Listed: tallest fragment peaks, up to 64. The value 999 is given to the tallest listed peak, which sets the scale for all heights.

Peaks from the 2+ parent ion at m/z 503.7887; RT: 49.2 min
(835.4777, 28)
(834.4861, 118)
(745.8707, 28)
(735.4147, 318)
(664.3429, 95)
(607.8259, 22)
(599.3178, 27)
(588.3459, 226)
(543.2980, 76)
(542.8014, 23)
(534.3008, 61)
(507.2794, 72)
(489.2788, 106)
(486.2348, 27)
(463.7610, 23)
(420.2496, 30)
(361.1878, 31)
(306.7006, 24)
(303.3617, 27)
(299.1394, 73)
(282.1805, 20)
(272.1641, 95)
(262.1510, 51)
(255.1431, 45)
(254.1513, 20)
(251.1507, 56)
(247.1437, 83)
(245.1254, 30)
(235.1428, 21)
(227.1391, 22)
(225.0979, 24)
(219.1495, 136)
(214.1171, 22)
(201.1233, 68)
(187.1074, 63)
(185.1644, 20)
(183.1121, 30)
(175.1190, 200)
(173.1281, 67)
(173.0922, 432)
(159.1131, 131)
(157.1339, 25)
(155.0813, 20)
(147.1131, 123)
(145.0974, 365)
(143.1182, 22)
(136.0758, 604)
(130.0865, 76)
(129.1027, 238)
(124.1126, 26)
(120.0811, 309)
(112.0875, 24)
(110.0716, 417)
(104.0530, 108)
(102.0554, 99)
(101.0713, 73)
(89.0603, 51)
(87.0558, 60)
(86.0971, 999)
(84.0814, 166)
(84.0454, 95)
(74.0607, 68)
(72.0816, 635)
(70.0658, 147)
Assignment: TAVFVNISR - 99%
Modifications: none
Formula: C45H75N13O13
Mass error: +2.1 ppm
Matched intensity: 58%
Bonds covered: 6 of 8
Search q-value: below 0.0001
Taxon: Felis catus
Stretches of unproven order: T1-A2, N6-I7
Annotation:
Imm-L/I	86.0971
Imm-V	72.0816
b2	173.0922
a2	145.0974
y6	735.4147
Imm-F	120.0811
y5	588.3459
y1	175.1190
int. VF-CO	219.1495
y7	834.4861
y4	489.2788
b3	272.1641
int. VF	247.1437
int. IS	201.1233
a1	74.0607
int. IS-CO	173.1281
Imm-N	87.0558
y2	262.1510
int. FVN	361.1878
int. IS-H2O	183.1121
y2-NH3	245.1254
Imm-R-NH3	112.0875
int. VN	214.1171
b3-H2O	254.1513
b2-H2O	155.0813

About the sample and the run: Sampled organism(s): Felis catus. Sample details: material: brain tissue; health: healthy. Protease used: trypsin. The peptide ions were fragmented by HCD; the mass spectrometer was Q Exactive HF.